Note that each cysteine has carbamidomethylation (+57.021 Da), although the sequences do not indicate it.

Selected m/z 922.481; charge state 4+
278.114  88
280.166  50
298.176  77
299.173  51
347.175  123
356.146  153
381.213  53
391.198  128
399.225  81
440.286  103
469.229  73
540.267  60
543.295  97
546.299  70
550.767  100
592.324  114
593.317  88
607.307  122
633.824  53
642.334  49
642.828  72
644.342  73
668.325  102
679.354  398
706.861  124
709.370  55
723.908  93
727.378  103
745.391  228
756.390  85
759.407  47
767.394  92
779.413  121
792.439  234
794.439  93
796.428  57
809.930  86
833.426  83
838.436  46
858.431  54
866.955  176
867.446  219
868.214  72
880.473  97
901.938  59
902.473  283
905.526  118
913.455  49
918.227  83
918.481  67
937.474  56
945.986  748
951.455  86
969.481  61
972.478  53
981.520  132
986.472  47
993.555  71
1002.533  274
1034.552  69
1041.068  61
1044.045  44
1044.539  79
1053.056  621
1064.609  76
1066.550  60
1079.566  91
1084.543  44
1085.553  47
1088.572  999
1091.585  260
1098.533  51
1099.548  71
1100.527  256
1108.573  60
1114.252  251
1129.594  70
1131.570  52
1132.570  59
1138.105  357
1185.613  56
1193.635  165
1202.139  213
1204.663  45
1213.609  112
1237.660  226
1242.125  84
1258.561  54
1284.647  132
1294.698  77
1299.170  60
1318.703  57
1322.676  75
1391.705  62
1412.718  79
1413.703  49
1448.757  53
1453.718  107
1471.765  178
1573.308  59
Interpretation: MSKPVTTPEEIAQVATISANGDKNIGELISSAMKR
Certainty: 99%
Chemical formula: C156H268N44O54S2
Calculated mass: 3685.9019 Da
Intensity explained: 76%
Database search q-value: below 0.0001
Protein's organism: Nematostella vectensis
Order not shown by the fragments: M1-K3, P4-V5, P8-E10, G21-D22, G26-E27, S31-R35
Explained peaks: 592.32 is y5 | 679.35 is y6 +S | 792.44 is y7 +I | 905.53 is y8 +L | 1091.59 is y10 +GE | 546.30 is y10++ | 1204.66 is y11 +I | 1318.70 is y12 +N | 723.91 is y13++ +K | 809.93 is y15++ +GD | 866.96 is y16++ +N | 902.47 is y17++ +A | 945.99 is y18++ +S | 1002.53 is y19++ +I | 1053.06 is y20++ +T | 1088.57 is y21++ +A | 1138.11 is y22++ +V | 1202.14 is y23++ +Q | 1237.66 is y24++ +A | 1471.77 is y28++ | 981.52 is y28+++ | 1114.25 is y32+++ | 347.18 is b3 +MSK | 543.30 is b5 +PV | 644.34 is b6 +T | 745.39 is b7 +T | 1100.53 is b10 +PEE | 550.77 is b10++ | 1213.61 is b11 +I | 607.31 is b11++ | 1284.65 is b12 +A | 642.83 is b12++ | 1412.72 is b13 +Q | 706.86 is b13++ | 756.39 is b14++ +V | 1242.13 is b24++ | 1391.71 is b27++ +IGE | 858.43 is y16-NH3++ | 937.47 is y18-NH3++ | 1044.05 is y20-H2O++ | 1044.54 is y20-NH3++ | 1079.57 is y21-H2O++ | 1129.59 is y22-NH3++ | 1193.64 is y23-NH3++ | 727.38 is b7-H2O | 633.82 is b12-H2O++ | 833.43 is b16-H2O++ | 1185.61 is a11 | 918.23 is precursor-NH3++++ | 280.17 is internal PVT-H2O | 298.18 is internal PVT | 299.17 is internal AQV | 356.15 is internal PEE | 399.23 is internal PVTT | 469.23 is internal PEEI | 540.27 is internal PEEIA | 668.33 is internal PEEIAQ | 918.48 is precursor-NH3++++ 13C

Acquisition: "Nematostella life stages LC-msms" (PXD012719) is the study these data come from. Derived from Nematostella vectensis. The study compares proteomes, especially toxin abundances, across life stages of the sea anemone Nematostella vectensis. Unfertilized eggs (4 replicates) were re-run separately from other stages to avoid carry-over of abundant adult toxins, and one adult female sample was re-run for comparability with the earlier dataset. Digestion enzyme: trypsin. MS2 spectra: HCD, acquired on Q Exactive.